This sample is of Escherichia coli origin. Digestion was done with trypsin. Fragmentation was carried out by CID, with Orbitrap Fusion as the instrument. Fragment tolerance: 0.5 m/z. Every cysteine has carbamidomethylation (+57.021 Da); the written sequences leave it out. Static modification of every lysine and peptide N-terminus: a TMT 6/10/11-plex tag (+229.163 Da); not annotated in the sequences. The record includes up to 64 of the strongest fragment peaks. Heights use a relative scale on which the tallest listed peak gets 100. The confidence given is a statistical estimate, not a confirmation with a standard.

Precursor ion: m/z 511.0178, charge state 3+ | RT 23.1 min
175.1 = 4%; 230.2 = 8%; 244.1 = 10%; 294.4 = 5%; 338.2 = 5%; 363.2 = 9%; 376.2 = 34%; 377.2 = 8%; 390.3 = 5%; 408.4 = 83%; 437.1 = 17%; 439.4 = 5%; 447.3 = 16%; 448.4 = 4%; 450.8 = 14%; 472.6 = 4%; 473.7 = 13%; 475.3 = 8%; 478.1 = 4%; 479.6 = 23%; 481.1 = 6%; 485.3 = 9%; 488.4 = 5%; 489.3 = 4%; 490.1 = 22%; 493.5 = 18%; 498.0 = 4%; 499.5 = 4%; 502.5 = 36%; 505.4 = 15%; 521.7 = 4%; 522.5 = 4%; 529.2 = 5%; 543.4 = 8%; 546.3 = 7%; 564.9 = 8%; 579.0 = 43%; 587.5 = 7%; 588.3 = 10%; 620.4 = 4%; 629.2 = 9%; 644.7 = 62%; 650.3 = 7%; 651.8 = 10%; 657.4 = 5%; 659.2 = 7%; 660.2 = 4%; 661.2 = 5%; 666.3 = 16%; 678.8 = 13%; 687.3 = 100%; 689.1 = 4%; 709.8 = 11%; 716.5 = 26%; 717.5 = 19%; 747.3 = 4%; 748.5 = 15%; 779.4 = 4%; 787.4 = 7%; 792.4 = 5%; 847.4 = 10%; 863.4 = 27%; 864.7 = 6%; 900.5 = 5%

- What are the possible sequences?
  {"KIDGLGIK": 0.95}

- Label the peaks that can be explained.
  376.2 [y1]; 546.3 [y3]; 716.5 [y5]; 587.5 [b1]; 408.4 [b3++]; 437.1 [b4++]; 493.5 [b5++]; 505.4 [precursor-H2O+++]; 377.2 [y1 isotope]

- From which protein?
  Peptidase B (pepB, P58473), residues 50 to 57.

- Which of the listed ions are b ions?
  b1, b3, b4 and b5.